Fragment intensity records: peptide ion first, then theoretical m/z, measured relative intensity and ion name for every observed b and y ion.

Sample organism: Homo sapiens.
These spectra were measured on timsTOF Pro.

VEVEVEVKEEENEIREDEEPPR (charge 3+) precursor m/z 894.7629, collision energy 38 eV
229.118, 999 b2
369.224, 694 y3
457.229, 430 b4
498.267, 652 y4
627.310, 624 y5
692.329, 638 y11(2+)
784.409, 597 b7
885.892, 305 y14(2+)
970.976, 652 b16(2+)
999.474, 958 y16(2+)
1113.530, 721 y18(2+)
1178.051, 694 y19(2+)

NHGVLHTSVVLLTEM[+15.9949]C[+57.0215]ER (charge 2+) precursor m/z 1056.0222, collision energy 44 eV
252.109, 393 b2
309.131, 584 b3
408.199, 292 b4
521.283, 573 b5
611.228, 460 y4
658.342, 494 b6
945.490, 999 b9
1044.558, 494 b10
1067.486, 427 y8

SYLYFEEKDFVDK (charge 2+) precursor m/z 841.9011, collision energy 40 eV
251.103, 625 b2
262.140, 371 y2
361.208, 138 y3
364.187, 999 b3
508.277, 120 y4
527.250, 487 b4
623.304, 346 y5
674.318, 169 b5
751.398, 337 y6
803.361, 141 b6
880.441, 239 y7
1009.484, 319 y8
1060.499, 211 b8
1156.552, 411 y9
1175.526, 123 b9
1319.615, 165 y10
1322.594, 132 b10
1432.699, 77 y11

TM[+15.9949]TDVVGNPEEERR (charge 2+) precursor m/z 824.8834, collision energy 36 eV
249.090, 842 b2
331.220, 514 y2
460.263, 614 y3
465.165, 985 b4
564.233, 528 b5
589.305, 814 y4
720.323, 357 b7
815.401, 171 y6
834.366, 814 b8
929.444, 314 y7
1085.533, 385 y9
1318.547, 999 b12
1400.676, 585 y12

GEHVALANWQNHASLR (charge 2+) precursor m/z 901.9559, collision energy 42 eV
324.130, 999 b3
375.235, 749 y3
423.199, 698 b4
494.236, 190 b5
583.331, 517 y5
607.320, 327 b6
678.357, 86 b7
697.374, 344 y6
792.400, 207 b8
825.433, 603 y7
1011.512, 86 y8
1125.555, 396 y9
1196.592, 491 y10
1309.676, 103 y11

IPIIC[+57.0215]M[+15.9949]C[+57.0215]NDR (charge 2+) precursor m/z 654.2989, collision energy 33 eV
404.189, 568 y3
437.312, 590 b4
597.343, 999 b5
711.255, 363 y5
871.286, 136 y6
984.370, 443 y7
1097.454, 329 y8
1194.506, 488 y9

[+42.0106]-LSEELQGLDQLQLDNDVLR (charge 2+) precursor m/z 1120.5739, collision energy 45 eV
288.203, 524 y2
372.177, 475 b3
501.219, 534 b4
502.298, 514 y4
614.303, 722 b5
616.341, 742 y5
731.368, 287 y6
742.362, 534 b6
799.383, 999 b7
844.452, 208 y7
912.467, 613 b8
972.511, 524 y8
1027.494, 267 b9
1155.553, 435 b10
1213.654, 623 y10
1268.637, 406 b11
1328.680, 109 y11
1396.695, 396 b12

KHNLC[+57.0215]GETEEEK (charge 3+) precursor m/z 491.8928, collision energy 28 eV
266.161, 500 b2
276.155, 999 y2
380.204, 651 b3
405.198, 687 y3
470.719, 731 b8(2+)
493.288, 928 b4
534.241, 553 y4
535.240, 919 b9(2+)
599.761, 518 b10(2+)
635.288, 642 y5
653.319, 660 b5
664.283, 89 b11(2+)
710.340, 250 b6
764.331, 624 y6
821.352, 794 y7
839.383, 464 b7
940.431, 410 b8
981.383, 312 y8
1069.473, 187 b9

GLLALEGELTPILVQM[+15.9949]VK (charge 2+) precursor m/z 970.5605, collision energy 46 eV
284.197, 601 b3
355.234, 438 b4
393.217, 438 y3
468.318, 662 b5
521.275, 866 y4
597.361, 836 b6
620.344, 999 y5
654.382, 530 b7
733.428, 540 y6
783.425, 306 b8
896.509, 367 b9
943.565, 642 y8
997.556, 612 b10
1044.612, 438 y9
1157.696, 530 y10
1286.739, 326 y11
1472.803, 550 y13

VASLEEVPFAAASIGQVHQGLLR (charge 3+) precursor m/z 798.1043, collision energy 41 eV
288.203, 87 y2
362.217, 218 y6(2+)
401.287, 146 y3
458.309, 137 y4
500.271, 318 b5
586.367, 212 y5
604.349, 249 y11(2+)
629.314, 196 b6
639.867, 180 y12(2+)
675.386, 255 y13(2+)
710.905, 258 y14(2+)
723.426, 249 y6
728.383, 184 b7
784.439, 252 y15(2+)
822.494, 121 y7
825.435, 137 b8
832.965, 999 y16(2+)
882.499, 152 y17(2+)
947.021, 140 y18(2+)
950.553, 75 y8
1007.574, 171 y9
1068.084, 152 y20(2+)
1111.600, 202 y21(2+)
1120.659, 162 y10
1207.691, 96 y11
1278.728, 205 y12
1349.765, 156 y13
1420.802, 180 y14
1567.870, 137 y15

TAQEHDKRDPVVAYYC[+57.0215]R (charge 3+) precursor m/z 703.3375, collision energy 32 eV
301.151, 775 b3
416.195, 401 y6(2+)
430.193, 252 b4
483.741, 579 b8(2+)
498.213, 467 y3
514.255, 93 y8(2+)
541.255, 999 b9(2+)
567.252, 439 b5
639.315, 700 b11(2+)
661.276, 756 y4
682.279, 336 b6
688.849, 691 b12(2+)
713.867, 625 y11(2+)
724.368, 495 b13(2+)
732.313, 821 y5
805.900, 215 b14(2+)
810.374, 327 b7
831.382, 205 y6
839.910, 504 y13(2+)
930.450, 243 y7
968.460, 896 y15(2+)
1003.979, 990 y16(2+)
1027.503, 411 y8
1081.502, 355 b9
1142.530, 747 y9

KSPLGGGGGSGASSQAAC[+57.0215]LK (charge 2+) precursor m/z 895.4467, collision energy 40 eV
260.197, 919 y2
420.228, 761 y3
562.302, 729 y5
597.336, 714 b7
654.357, 602 b8
690.360, 159 y6
777.392, 396 y7
864.424, 349 y8
992.483, 951 y10
1013.501, 999 b13
1079.515, 174 y11
1193.558, 159 y13
1364.622, 159 y16
1574.759, 571 y18